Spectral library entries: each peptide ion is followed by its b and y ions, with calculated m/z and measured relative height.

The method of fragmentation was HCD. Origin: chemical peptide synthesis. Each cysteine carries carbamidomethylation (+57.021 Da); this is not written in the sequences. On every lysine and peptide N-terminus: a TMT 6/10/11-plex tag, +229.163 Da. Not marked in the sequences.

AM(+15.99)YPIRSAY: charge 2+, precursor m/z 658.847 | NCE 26
489.28 : 100 = b6 2+,
568.31 : 96 = b8 2+,
611.31 : 69 = b3,
706.39 : 53 = y6,
301.21 : 51 = b1,
532.79 : 41 = b7 2+,
821.44 : 31 = b5,
869.45 : 29 = y7,
448.24 : 27 = b2,
1016.49 : 27 = y8,
182.08 : 20 = y1,
253.12 : 12 = y2,
496.25 : 12 = y4,
340.15 : 6 = y3

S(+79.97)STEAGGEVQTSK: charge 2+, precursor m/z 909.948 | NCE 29
1105.61 : 100 = y9,
1034.57 : 93 = y8,
692.41 : 74 = y4,
397.17 : 68 = b1,
564.36 : 67 = y3,
463.31 : 61 = y2,
376.28 : 58 = y1,
791.48 : 57 = y5,
1422.73 : 53 = y12,
785.33 : 46 = b5,
714.29 : 39 = b4,
977.55 : 39 = y7,
1234.65 : 31 = y10,
1127.48 : 29 = b9,
1028.41 : 23 = b8,
842.35 : 21 = b6,
899.37 : 16 = b7,
1255.54 : 16 = b10,
1335.70 : 15 = y11,
484.20 : 12 = b2

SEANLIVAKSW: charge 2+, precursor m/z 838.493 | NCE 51
631.32 : 100 = b4,
446.24 : 48 = b2,
517.28 : 39 = b3,
744.41 : 34 = b5,
317.20 : 21 = b1,
857.49 : 9 = b6,
720.42 : 4 = y4,
649.39 : 3 = y3,
956.56 : 2 = b7

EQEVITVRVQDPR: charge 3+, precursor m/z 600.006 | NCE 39
272.17 : 100 = y2,
763.92 : 43 = b11 2+,
175.12 : 26 = y1,
616.31 : 8 = b3,
715.38 : 7 = b4,
359.21 : 6 = b1,
706.41 : 6 = b10 2+,
592.85 : 5 = b8 2+,
828.47 : 4 = b5,
487.27 : 3 = b2,
929.51 : 2 = b6,
812.45 : 1 = b12 2+

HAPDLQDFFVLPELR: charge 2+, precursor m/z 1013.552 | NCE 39
367.23 : 100 = b1,
438.27 : 65 = b2,
1020.59 : 57 = y8,
288.20 : 39 = y2,
503.76 : 36 = b7 2+,
1588.84 : 32 = y13,
514.30 : 28 = y4,
1376.76 : 28 = y11,
175.12 : 23 = y1,
650.35 : 22 = b4,
1659.87 : 13 = y14,
627.38 : 12 = y5,
1006.52 : 12 = b7,
726.45 : 8 = y6,
873.52 : 8 = y7,
1135.61 : 8 = y9,
577.30 : 6 = b8 2+,
1399.72 : 6 = b10,
1153.58 : 5 = b8,
1300.65 : 5 = b9,
763.43 : 4 = b5,
891.49 : 4 = b6,
1263.67 : 4 = y10,
437.26 : 3 = y7 2+,
650.83 : 3 = b9 2+,
1491.78 : 3 = y12,
1512.80 : 3 = b11

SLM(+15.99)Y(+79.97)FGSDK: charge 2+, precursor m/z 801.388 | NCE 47
317.20 : 100 = b1,
376.28 : 74 = y1,
430.29 : 44 = b2,
491.30 : 14 = y2,
635.36 : 13 = y4,
578.33 : 8 = y3,
782.42 : 7 = y5,
577.32 : 3 = b3,
1025.45 : 1 = y6

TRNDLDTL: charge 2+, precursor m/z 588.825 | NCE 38
472.75 : 100 = b6 2+,
358.70 : 72 = b4 2+,
233.15 : 9 = y2,
523.28 : 9 = b7 2+,
132.10 : 6 = y1,
415.24 : 6 = b5 2+,
944.50 : 6 = b6,
716.39 : 4 = b4,
829.47 : 2 = b5,
331.22 : 1 = b1

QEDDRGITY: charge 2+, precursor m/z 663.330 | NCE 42
602.30 : 100 = b3,
724.36 : 92 = y6,
717.33 : 70 = b4,
609.34 : 54 = y5,
283.13 : 38 = y2,
358.23 : 37 = b1,
182.08 : 30 = y1,
487.27 : 30 = b2,
437.22 : 19 = b5 2+,
839.39 : 19 = y7,
968.43 : 18 = y8,
465.73 : 15 = b6 2+,
522.27 : 6 = b7 2+,
572.79 : 6 = b8 2+

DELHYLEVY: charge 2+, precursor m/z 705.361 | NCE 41
587.32 : 100 = b3,
362.70 : 48 = b4 2+,
474.24 : 39 = b2,
724.38 : 32 = b4,
444.23 : 9 = b5 2+,
345.20 : 6 = b1,
182.08 : 3 = y1,
887.45 : 3 = b5,
281.15 : 1 = y2,
565.29 : 1 = b7 2+

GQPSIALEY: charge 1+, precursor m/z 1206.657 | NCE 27
1025.58 : 100 = b8,
783.46 : 85 = b6,
896.54 : 78 = b7,
712.42 : 77 = b5,
415.25 : 76 = b2,
599.34 : 29 = b4,
792.41 : 26 = y7,
287.19 : 6 = b1,
512.30 : 4 = b3,
920.47 : 2 = y8

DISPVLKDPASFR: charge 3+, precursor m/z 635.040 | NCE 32
663.91 : 100 = b8 2+,
577.31 : 57 = y5,
175.12 : 4 = y1,
345.20 : 4 = b1,
606.39 : 4 = b7 2+,
779.96 : 4 = y12 2+,
545.31 : 3 = b3,
679.90 : 3 = y10 2+,
723.42 : 3 = y11 2+,
747.95 : 3 = b10 2+,
865.00 : 3 = b12 2+,
458.28 : 2 = b2,
525.30 : 2 = y7 2+,
741.43 : 2 = b5,
791.47 : 2 = b11 2+

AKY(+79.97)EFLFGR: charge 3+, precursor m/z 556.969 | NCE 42
515.77 : 100 = b4 2+,
175.12 : 98 = y1,
589.31 : 92 = b5 2+,
379.21 : 55 = y3,
232.14 : 45 = y2,
639.36 : 42 = y5,
645.85 : 32 = b6 2+,
301.21 : 26 = b1,
492.29 : 26 = y4,
329.74 : 20 = b2 2+,
451.25 : 15 = b3 2+,
768.40 : 9 = y6,
684.85 : 7 = y8 2+,
1011.43 : 6 = y7,
719.38 : 5 = b7 2+

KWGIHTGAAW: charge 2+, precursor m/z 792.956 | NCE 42
540.84 : 100 = b5 2+,
830.53 : 83 = b3,
587.43 : 82 = b1,
619.87 : 68 = b7 2+,
205.10 : 35 = y1,
943.61 : 29 = b4,
773.51 : 28 = b2,
591.36 : 25 = b6 2+,
276.13 : 18 = y2,
655.39 : 14 = b8 2+,
642.30 : 9 = y6